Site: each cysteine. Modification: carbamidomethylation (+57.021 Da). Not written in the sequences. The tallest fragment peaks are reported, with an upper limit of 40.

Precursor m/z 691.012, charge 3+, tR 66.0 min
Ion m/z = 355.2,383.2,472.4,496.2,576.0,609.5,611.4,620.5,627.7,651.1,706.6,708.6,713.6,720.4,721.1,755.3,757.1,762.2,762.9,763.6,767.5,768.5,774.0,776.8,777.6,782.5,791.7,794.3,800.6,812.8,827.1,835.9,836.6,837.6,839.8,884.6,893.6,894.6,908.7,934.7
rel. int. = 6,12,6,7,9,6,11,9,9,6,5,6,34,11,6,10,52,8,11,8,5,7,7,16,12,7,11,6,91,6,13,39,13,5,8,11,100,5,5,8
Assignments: y3 383.2, y4 496.2, y5 609.5, y6 708.6, y13++ 713.6, y14++ 757.1, y15++ 800.6, y16++ 836.6, y17++ 893.6, y8 908.7
Possible peptides:
* NGIDASSGFADQAEVLIHAR - 99%
Mods: none; Molecular formula: C88H139N27O31; Theoretical neutral mass: 2070.0130 Da; Intensity explained: 54%; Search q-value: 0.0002; Observed mass: 2070.014 Da

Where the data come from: Enzyme used for proteolysis: trypsin. Expect fragment mass errors of up to 0.5 m/z.